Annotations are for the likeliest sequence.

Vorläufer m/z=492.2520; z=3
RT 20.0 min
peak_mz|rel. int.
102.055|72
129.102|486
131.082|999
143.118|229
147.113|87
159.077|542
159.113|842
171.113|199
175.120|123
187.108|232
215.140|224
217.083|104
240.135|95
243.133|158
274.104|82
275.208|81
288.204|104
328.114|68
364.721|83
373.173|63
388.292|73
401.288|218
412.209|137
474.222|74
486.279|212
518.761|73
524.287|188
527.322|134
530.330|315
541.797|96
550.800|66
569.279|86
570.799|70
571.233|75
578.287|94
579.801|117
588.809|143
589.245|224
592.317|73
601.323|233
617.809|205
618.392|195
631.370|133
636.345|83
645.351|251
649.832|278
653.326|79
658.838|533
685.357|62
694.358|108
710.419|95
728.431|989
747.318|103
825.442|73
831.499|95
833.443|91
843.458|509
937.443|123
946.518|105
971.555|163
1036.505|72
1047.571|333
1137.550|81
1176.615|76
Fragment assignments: {"175.120": "y(1)", "288.204": "y(2)", "401.288": "y(3)", "530.330": "y(4)", "728.431": "y(6)", "364.721": "y(6)++", "843.458": "y(7)", "971.555": "y(8)", "486.279": "y(8)++", "550.800": "y(9)++", "601.323": "y(10)++", "658.838": "y(11)++", "694.358": "y(12)++", "159.077": "b(2)", "274.104": "b(3)", "747.318": "b(7)", "710.419": "y(6)-H2O", "825.442": "y(7)-H2O", "541.797": "y(9)-H2O++", "592.317": "y(10)-H2O++", "649.832": "y(11)-H2O++", "685.357": "y(12)-H2O++", "131.082": "a(2)", "215.140": "internal EI-CO", "217.083": "internal DT", "243.133": "internal EI", "373.173": "internal EKD", "474.222": "internal DTEK", "102.055": "imm E"}
Possible identities:
1. SADTEKDPTEILR (0.99)
PTMs: none | Molecular formula: C61H103N17O25 | Explained intensity: 54% | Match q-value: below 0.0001 | Species: Cellulophaga lytica | Precursor neutral mass: 1473.734 Da | Order taken from the database: P8-T9
Likely also present: SVLETDNVTELKK/3 at m/z 492.61, with y(1) 147.113, b(2) 187.108, y(2) 275.208, y(3) 388.292, y(7) 831.499, y(8) 946.518, y(9) 1047.571, y(10) 1176.615

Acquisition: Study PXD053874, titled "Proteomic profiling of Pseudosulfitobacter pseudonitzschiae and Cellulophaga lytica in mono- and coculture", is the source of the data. Organisms in this study: Cellulophaga lytica and Pseudosulfitobacter pseudonitzschiae. Sample details: material: cells from agar colonies; medium: RMAR agar (1.2% agar). The protease used was trypsin. Precursors were fragmented using HCD; instrument: Orbitrap Exploris 480.